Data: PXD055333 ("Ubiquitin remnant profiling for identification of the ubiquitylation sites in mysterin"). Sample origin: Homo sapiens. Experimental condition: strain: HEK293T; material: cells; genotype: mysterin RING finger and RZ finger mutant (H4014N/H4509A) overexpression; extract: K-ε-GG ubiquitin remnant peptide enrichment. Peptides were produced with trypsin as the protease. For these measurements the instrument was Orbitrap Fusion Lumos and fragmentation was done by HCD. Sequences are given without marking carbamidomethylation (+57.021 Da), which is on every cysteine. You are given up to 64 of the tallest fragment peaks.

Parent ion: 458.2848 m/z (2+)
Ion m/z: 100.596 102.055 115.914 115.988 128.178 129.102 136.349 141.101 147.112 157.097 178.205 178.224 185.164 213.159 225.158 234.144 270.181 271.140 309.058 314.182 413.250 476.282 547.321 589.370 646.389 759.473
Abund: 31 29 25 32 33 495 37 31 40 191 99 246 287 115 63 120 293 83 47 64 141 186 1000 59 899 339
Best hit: GVIVAK(gg)SK [0.99]
Formula: C40H74N12O12
Monoisotopic mass: 914.5549 Da
Intensity explained: 84%
Organism: Homo sapiens
Observed mass: 914.555 Da
What each peak is: 547.321 (y4); 646.389 (y5); 129.102 (a2); 759.473 (y6); 270.181 (b3); 185.164 (int VI-CO); 157.097 (b2); 476.282 (y3); 413.250 (int VAK(gg)); 234.144 (y2); 213.159 (int VI); 314.182 (int AK(gg)); 147.112 (y1)